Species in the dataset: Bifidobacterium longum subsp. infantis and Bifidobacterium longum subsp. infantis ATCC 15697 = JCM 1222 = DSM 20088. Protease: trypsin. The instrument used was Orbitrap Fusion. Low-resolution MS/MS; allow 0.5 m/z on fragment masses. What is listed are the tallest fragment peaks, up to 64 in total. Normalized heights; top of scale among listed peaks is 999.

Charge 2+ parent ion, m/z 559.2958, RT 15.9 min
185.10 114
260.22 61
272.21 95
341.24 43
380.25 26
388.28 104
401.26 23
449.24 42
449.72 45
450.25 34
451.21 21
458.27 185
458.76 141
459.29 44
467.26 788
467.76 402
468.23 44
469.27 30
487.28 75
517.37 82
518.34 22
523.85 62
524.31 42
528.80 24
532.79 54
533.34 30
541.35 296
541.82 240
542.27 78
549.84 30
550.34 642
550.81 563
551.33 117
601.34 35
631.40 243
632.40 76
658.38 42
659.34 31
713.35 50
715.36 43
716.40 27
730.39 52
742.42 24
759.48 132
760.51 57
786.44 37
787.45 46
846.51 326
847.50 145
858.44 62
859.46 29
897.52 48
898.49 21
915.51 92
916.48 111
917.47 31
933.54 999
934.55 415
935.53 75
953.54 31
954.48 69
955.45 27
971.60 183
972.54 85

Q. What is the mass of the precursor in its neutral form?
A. 1116.577 Da, calculated as (m/z − 1.00728) × 2.

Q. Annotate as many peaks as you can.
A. y(2) 260.22, y(3) 388.28, y(4) 517.37, y(5) 631.40, y(6) 759.48, y(6) 2+ 380.25, y(7) 846.51, y(8) 933.54, y(8) 2+ 467.26, y(9) 2+ 523.85, b(2) 185.10, b(3) 272.21, b(5) 487.28, b(6) 601.34, b(7) 730.39, b(8) 858.44, b(9) 971.60, y(6)-NH3 742.42, y(8)-H2O 915.51, y(8)-NH3 916.48, y(8)-H2O 2+ 458.27, b(4)-H2O 341.24, b(7)-NH3 713.35, b(9)-H2O 953.54, b(9)-NH3 954.48, parent-H2O 2+ 550.34, y(4) isotope 518.34, y(5) isotope 632.40, y(6) isotope 760.51, y(7) isotope 847.50, b(8) isotope 859.46, y(8)-NH3 isotope 917.47, y(8) isotope 934.55, b(9)-NH3 isotope 955.45, b(9) isotope 972.54

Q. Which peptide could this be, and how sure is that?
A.
* ALSSQNEQLK: firm

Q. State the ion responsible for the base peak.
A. You are looking at y(8) at m/z 933.54, which corresponds to the last 8 residues (SSQNEQLK), charge 1+.

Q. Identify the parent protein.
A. Cell wall synthesis protein Wag31 (Blon_0803, B7GQ26, Bifidobacterium longum), residues 119 to 128.